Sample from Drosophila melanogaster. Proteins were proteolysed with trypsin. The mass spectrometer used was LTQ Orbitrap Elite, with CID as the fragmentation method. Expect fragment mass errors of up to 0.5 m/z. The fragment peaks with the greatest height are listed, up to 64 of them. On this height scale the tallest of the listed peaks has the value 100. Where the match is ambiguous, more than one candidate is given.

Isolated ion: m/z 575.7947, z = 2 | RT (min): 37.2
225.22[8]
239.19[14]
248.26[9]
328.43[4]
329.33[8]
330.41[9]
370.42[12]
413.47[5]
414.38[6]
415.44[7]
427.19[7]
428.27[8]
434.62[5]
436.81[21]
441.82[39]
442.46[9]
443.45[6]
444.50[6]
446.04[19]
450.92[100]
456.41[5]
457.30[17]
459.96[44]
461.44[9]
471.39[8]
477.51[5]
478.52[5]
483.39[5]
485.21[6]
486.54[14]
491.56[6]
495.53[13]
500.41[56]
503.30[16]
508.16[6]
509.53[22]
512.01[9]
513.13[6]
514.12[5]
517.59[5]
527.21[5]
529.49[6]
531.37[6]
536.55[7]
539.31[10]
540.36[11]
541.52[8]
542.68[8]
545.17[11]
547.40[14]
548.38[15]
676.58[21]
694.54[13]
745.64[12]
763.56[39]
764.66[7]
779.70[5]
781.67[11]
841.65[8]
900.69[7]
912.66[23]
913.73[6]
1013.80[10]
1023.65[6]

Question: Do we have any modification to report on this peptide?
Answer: No modifications to list.

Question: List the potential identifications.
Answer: HTATGIISHVD
Assignment confidence: secure

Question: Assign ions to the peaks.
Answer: 239.19 (b2); 370.42 (y3); 457.30 (y4); 459.96 (b9 2+); 509.53 (b10 2+); 676.58 (b7-H2O); 694.54 (b7); 763.56 (b8-H2O); 764.66 (b8-H2O isotope); 781.67 (b8); 841.65 (y8); 900.69 (b9-H2O); 912.66 (y9); 913.73 (y9 isotope); 1013.80 (y10)

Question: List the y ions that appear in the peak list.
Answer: y3, y4, y8, y9 and y10.

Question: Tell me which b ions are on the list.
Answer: b2, b7, b8, b9 and b10.